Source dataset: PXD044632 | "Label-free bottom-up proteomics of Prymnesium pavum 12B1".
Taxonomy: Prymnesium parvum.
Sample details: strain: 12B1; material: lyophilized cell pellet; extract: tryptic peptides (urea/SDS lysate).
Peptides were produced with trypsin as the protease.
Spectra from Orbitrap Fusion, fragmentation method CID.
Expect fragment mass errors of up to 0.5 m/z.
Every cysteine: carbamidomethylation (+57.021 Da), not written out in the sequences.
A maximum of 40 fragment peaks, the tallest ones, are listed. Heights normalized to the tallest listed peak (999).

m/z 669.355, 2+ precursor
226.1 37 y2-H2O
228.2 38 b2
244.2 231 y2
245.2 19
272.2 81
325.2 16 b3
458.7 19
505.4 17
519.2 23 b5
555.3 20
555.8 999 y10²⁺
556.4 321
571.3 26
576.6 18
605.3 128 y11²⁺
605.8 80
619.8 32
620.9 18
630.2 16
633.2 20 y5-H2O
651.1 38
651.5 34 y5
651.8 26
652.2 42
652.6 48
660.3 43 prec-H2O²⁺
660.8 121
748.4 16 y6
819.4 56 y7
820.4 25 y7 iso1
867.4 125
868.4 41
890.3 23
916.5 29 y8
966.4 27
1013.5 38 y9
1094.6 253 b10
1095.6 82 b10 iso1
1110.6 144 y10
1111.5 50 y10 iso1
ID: KVPPPAPYEDPK
Probability correct: 0.99
Explained intensity: 66%; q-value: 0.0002; Protein match: 60S ribosomal protein L7a (AB1Y20_004130, A0AB34J8A0); Location: 11-22; Species: Prymnesium parvum; Neutral mass: 1336.695 Da